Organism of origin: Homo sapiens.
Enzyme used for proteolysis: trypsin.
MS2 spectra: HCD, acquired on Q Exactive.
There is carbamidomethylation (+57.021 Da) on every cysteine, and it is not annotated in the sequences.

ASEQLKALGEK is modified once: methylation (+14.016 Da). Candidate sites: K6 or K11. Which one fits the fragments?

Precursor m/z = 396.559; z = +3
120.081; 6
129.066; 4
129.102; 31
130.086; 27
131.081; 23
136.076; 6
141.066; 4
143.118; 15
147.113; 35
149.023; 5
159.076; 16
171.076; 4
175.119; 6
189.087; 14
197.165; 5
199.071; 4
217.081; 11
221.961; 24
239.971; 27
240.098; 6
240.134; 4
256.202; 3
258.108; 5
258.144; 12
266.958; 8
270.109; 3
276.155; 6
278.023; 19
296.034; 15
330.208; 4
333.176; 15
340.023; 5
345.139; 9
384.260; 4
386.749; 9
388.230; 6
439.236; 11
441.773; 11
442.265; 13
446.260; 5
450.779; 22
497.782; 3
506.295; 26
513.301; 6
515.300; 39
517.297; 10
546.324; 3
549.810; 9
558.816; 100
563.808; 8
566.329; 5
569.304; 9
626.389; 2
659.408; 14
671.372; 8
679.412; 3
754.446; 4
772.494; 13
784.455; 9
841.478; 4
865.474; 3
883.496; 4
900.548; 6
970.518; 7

The location is K6: ASEQLK(me)ALGEK. The assignment to K6 agrees with y1 at 147.113, y3 at 333.176 and y5 at 517.297, while the assignment to K11 does not.

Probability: 90%
Labelled peaks: 129.102 y1-H2O | 130.086 y1-NH3 | 131.081 a2 | 141.066 b2-H2O | 147.113 y1 | 159.076 b2 | 189.087 internal SE-CO | 199.071 internal SE-H2O | 217.081 internal SE | 240.098 internal EQ-H2O | 256.202 internal LK(me) | 258.108 internal EQ | 258.144 y2-H2O | 270.109 b3-H2O | 276.155 y2 | 330.208 y6²⁺ | 333.176 y3 | 345.139 internal SEQ | 384.260 internal QLK(me) | 386.749 y7²⁺ | 441.773 y8-H2O²⁺ | 442.265 y8-NH3²⁺ | 446.260 y4 | 450.779 y8²⁺ | 506.295 y9-H2O²⁺ | 513.301 internal EQLK(me) | 515.300 y9²⁺ | 517.297 y5 | 549.810 y10-H2O²⁺ | 558.816 y10²⁺ | 659.408 y6 | 671.372 b6 | 772.494 y7 | 900.548 y8